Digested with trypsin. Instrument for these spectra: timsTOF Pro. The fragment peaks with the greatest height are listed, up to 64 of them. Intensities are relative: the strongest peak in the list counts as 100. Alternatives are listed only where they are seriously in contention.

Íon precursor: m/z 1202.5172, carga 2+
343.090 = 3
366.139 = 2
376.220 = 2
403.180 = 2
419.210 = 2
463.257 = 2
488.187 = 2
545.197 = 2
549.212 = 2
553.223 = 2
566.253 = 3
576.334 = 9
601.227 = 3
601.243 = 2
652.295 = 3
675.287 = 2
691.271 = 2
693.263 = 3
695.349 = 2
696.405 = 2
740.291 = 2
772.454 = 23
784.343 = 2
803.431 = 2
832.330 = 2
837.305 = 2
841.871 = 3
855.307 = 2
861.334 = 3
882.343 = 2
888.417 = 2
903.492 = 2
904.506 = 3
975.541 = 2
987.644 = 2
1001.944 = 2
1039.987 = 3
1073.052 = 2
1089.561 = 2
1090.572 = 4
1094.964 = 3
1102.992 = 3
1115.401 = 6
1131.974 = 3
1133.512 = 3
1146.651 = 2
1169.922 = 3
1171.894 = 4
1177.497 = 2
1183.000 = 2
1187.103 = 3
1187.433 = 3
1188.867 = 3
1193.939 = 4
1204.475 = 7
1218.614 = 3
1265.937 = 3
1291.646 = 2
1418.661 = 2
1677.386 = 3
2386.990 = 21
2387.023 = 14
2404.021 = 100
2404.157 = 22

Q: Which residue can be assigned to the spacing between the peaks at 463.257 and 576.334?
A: Gap 113.077: leucine or isoleucine (L/I), residue mass 113.084.

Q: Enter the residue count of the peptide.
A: 21 residues.

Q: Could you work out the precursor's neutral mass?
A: 2403.020 Da. Working: subtract the proton mass 1.00728 from the m/z, then multiply by 2.

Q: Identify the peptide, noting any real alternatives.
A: SDISC[Carbamidomethyl]EYMEAEDAMPVLSTQK
ID confidence: 0.99
Runners-up: none found

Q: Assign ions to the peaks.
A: 376.22 = y3+, 463.26 = y4+, 576.33 = y5+, 772.45 = y7+, 903.49 = y8+, 1089.56 = y10+, 1218.61 = y11+, 1418.66 = y13+, 403.18 = b4+, 855.31 = b7+, 1115.40 = b9+, 545.20 = b5-H2O+, 837.31 = b7-H2O+, 2404.02 = precursor+